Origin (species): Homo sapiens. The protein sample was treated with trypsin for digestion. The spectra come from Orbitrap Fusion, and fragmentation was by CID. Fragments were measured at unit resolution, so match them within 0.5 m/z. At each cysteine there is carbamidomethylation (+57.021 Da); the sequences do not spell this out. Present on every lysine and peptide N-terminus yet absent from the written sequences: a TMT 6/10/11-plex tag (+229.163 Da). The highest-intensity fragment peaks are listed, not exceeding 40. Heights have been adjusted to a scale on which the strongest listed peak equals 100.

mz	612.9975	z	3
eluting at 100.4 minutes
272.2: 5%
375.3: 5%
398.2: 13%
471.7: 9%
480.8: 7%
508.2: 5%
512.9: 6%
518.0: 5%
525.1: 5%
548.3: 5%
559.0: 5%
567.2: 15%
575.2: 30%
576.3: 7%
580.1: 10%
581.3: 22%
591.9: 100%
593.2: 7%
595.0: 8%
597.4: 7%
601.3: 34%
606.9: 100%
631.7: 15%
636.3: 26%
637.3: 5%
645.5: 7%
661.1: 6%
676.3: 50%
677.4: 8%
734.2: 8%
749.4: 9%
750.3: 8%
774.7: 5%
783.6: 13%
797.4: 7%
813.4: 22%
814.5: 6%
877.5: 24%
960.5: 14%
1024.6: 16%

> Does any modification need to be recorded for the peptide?
Modifications to report: none.

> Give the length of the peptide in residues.
Number of residues: 13.

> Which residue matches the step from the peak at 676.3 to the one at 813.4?
The two peaks differ by 137.1; this matches histidine (H), residue mass 137.1.

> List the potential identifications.
1. MFQIQFHTGFVPR: near certain

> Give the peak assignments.
| m/z | ion |
|---|---|
| 606.9 | prec-H2O³⁺ |
| 676.3 | y6 |
| 601.3 | y10²⁺ |
| 575.2 | y5 |
| 636.3 | b3 |
| 877.5 | b5 |
| 813.4 | y7 |
| 581.3 | b7²⁺ |
| 1024.6 | b6 |
| 631.7 | b8²⁺ |
| 960.5 | y8 |
| 783.6 | b11²⁺ |
| 398.2 | y7-H2O²⁺ |
| 749.4 | b4 |
| 471.7 | y8-H2O²⁺ |
| 677.4 | y6 isotope |
| 480.8 | y8²⁺ |
| 576.3 | y5 isotope |
| 814.5 | y7 isotope |
| 512.9 | b6²⁺ |
| 637.3 | b3 isotope |
| 272.2 | y2 |
| 508.2 | b2 |